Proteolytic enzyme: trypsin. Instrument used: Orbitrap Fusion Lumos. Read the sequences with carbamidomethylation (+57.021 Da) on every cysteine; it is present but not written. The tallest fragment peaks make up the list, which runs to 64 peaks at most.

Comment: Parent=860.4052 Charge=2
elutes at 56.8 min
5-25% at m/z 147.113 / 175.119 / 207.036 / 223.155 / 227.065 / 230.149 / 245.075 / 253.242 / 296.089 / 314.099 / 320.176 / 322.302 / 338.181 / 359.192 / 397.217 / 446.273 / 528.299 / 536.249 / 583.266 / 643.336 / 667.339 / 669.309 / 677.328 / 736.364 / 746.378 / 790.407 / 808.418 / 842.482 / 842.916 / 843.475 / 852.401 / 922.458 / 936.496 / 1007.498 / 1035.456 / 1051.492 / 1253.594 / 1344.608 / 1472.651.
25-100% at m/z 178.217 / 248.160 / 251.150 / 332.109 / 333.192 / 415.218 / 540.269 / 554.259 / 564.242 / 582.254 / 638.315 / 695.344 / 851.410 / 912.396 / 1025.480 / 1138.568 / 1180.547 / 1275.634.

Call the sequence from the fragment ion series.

The precursor sits at m/z 860.4052 with charge 2+, so the neutral mass is 1718.796 Da.

y ions read from the C-terminal end; the starting point is water plus a proton (19.018):
y1 147.113: +128.095 = K
y2 248.160: +101.047 = T
y4 540.269: +292.109 = a gap (could be E + Y, in either order)
y5 669.309: +129.040 = E
y7 912.396: +243.087 = a gap (could be D + Q, or E + N, or G + W, in either order)
y8 1025.480: +113.084 = L/I
y9 1138.568: +113.088 = L/I
y10 1275.634: +137.066 = H
Subtract the last y ion from the whole peptide (MH+): 444.17 = a gap of unknown composition

Start at 1.007 (a proton) and follow the b series from the N-terminus:
b2 245.075: +244.068 = a gap (could be D + E, in either order)
b3 332.109: +87.034 = S
b5 582.254: +250.145 = a gap (could be H + L/I, in either order)
b6 695.344: +113.090 = L/I
b7 808.418: +113.074 = L/I
b8 922.458: +114.040 = N
b9 1051.492: +129.034 = E
b10 1180.547: +129.055 = E
b12 1472.651: +292.104 = a gap (could be E + Y, in either order)
Step from the last b ion to MH+ less water: 229.14 = a gap (could be K + T, in either order)

Given the precursor mass, the b ion at 332.109 and the y ion at 1275.634 break bonds that are 113.07 apart: L/I

Combined: [gap 244.068]SLHLLNEE[gap 292.104]TK. These steps give only the mass of each gap. Mass does not tell L from I, so L stands for either.

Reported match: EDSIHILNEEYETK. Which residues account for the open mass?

The gap of 244.068 is ED, calculated 244.070.
The gap of 292.104 is YE, calculated 292.106.
The peptide's calculated mass is 1718.800 Da.

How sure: almost certain, 99%
Fragment assignments:
147.113: y1
248.160: y2
540.269: y4
669.309: y5
912.396: y7
1025.480: y8
1138.568: y9
1275.634: y10
638.315: y10 2+
245.075: b2
332.109: b3
582.254: b5
695.344: b6
808.418: b7
922.458: b8
1051.492: b9
1180.547: b10
1472.651: b12
230.149: y2-H2O
359.192: y3-H2O
227.065: b2-H2O
314.099: b3-H2O
564.242: b5-H2O
677.328: b6-H2O
790.407: b7-H2O
554.259: a5
667.339: a6
851.410: precursor-H2O 2+
223.155: internal-IH-CO
251.150: internal-IH
338.181: internal-SIH